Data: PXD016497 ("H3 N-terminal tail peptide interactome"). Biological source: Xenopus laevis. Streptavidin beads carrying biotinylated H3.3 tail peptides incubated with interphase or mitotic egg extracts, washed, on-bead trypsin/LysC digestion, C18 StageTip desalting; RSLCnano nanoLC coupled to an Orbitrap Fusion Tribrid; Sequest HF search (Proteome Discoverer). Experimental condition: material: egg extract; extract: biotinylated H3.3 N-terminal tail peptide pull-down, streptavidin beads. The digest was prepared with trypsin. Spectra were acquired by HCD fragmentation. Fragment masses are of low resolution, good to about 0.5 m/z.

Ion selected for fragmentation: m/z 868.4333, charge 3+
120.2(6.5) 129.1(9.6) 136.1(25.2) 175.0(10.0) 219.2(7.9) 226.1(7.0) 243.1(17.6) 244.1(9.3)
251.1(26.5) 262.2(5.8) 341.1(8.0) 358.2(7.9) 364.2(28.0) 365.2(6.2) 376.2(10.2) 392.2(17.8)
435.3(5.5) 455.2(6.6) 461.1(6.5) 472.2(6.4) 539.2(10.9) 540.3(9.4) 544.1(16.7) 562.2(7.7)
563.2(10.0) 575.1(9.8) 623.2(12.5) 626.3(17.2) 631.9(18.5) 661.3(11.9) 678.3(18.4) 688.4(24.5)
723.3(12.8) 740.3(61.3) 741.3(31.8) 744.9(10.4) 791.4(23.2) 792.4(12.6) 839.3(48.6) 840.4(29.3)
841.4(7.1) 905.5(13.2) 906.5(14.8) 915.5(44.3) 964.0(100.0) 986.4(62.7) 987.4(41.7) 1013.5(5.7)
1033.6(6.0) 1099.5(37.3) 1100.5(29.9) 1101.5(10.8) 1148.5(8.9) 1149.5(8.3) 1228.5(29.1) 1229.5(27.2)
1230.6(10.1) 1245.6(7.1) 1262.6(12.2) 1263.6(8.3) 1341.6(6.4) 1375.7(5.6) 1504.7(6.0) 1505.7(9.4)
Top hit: LHIAQDINQDNLELFVNSYNSR, 99%
Modifications: none
Elemental formula: C113H175N33O38
Precursor mass error: +0.2 ppm
Measured neutral mass: 2602.278 Da
Peaks accounted for: y8 at 986.4, y6 at 740.3, y7 at 839.3, y8 iso1 at 987.4, y9 at 1099.5, y6 iso1 at 741.3, y9 iso1 at 1100.5, y7 iso1 at 840.4, y10 at 1228.5, b3 at 364.2, y10 iso1 at 1229.5, b2 at 251.1, Imm-Y at 136.1, b12²⁺ at 688.4, b7 at 791.4, b11²⁺ at 631.9, b6 at 678.3, y5 at 626.3, b8 at 905.5, y6-NH3 at 723.3, b7 iso1 at 792.4, b11 at 1262.6, b6-NH3 at 661.3, y4 at 539.2, y3 at 376.2, y1 at 175.0, b5 at 563.2, b10²⁺ at 575.1, b10 at 1148.5, b11 iso1 at 1263.6, y3-H2O at 358.2, Imm-F at 120.2, y11 at 1341.6, b3 iso1 at 365.2, b13 at 1504.7, b9 at 1033.6, y2 at 262.2, b12 at 1375.7, b4 at 435.3